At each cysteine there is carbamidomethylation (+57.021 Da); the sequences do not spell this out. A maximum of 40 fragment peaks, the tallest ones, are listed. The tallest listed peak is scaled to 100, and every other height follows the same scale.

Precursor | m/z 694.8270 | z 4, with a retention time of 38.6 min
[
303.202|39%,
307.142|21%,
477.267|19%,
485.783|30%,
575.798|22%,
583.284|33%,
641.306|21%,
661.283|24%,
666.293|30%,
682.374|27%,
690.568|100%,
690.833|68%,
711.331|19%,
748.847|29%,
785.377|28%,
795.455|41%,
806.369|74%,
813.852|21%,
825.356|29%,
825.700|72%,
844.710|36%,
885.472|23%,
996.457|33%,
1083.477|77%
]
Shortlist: {"LRQFHLHW[Dioxidation]GSSDDHGSEHTVDGVK": "40%"}
Neutral mass: 2775.279 Da
Fragment assignments: y3 at 303.202, b8++ at 575.798, y11++ at 583.284, y18+++ at 661.283, b5 at 682.374, p-NH3++++ at 690.568, b12++ at 748.847, b6 at 795.455, b13++ at 806.369, y16++ at 813.852, b21+++ at 825.356

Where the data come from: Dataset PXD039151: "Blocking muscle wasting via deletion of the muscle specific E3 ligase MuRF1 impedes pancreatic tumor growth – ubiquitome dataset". The sample comes from Mus musculus. The digesting enzyme was trypsin. The mass spectrometer used was Orbitrap Fusion Lumos, with HCD as the fragmentation method.